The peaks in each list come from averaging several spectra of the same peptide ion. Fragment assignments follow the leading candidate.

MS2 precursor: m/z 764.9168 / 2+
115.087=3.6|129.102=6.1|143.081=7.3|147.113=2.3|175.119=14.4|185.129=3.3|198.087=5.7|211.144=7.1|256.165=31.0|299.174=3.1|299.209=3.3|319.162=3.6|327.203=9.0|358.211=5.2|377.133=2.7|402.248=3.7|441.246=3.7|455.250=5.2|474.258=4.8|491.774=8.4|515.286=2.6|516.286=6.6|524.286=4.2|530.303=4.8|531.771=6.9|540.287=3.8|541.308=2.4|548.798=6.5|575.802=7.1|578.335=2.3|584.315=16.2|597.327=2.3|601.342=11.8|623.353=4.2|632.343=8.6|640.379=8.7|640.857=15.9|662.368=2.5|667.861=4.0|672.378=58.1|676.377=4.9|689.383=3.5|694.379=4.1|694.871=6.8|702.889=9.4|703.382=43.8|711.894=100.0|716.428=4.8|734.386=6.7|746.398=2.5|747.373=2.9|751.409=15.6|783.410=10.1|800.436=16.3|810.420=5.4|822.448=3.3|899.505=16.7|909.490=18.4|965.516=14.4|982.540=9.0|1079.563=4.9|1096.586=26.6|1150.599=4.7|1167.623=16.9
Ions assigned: {"672.378": "y6", "256.165": "b3", "1096.586": "y10-64", "899.505": "y8", "800.436": "y7", "584.315": "y5-17", "175.119": "y1", "601.342": "y5", "783.410": "y7-17", "982.540": "y9-64", "143.081": "b2", "530.303": "y4", "402.248": "y3", "115.087": "a2", "299.174": "int. VQA"}
Peptide call: AALA[Trimethyl]NM[Oxidation]VQAAQNLR
Confidence: firm, 99%
Modified residues: trimethylation on A4 and oxidation on M6
From protein: 5-methyltetrahydropteroyltriglutamate--homocysteine methyltransferase (metE, P25665)
Taxon: Escherichia coli

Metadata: Species sampled: Escherichia coli. Fragmentation | HCD.